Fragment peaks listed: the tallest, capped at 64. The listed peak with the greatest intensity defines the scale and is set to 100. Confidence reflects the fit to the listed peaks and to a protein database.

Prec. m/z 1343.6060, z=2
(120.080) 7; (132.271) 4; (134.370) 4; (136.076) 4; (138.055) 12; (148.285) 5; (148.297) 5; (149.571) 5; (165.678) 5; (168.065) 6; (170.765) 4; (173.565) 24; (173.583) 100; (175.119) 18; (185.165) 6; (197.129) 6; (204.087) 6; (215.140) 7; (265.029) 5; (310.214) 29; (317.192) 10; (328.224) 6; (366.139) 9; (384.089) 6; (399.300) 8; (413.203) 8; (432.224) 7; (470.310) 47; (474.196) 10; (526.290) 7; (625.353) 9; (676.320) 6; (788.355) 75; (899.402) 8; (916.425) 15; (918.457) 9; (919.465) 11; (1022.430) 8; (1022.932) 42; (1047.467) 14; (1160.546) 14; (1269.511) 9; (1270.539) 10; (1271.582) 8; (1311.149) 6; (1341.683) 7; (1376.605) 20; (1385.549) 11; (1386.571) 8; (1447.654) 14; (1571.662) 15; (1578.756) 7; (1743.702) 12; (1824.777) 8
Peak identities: 175.119 = y1, 470.310 = y4, 918.457 = y7, 1269.511 = y10, 1022.430 = y18^2+, 215.140 = b2, 328.224 = b3, 197.129 = b2-H2O, 310.214 = b3-H2O, 625.353 = b6-H2O, 413.203 = VDTP internal, 474.196 = PGFGD internal, 120.080 = imm(F)
Potential peptides:
  LTLVDTPGFGDSVDC[+45.9877]SDC[+45.9877]WLPVVR	fairly high
Formula: C116H180N28O37S4
Theoretical neutral mass: 2685.1947 Da
Share of listed intensity explained: 24%
Organism: Mus musculus

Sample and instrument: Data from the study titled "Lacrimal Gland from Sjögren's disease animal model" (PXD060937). The sample originates from Mus musculus. The sample: material: lacrimal gland; strain: NOR/LtJ (NOD-derived); health: Sjögren's disease model (dry eye); time: 38 weeks of age; extract: urea lysate, S-Trap tryptic digest. Proteins were subjected to digestion with trypsin. These are HCD spectra acquired on Orbitrap Fusion ETD.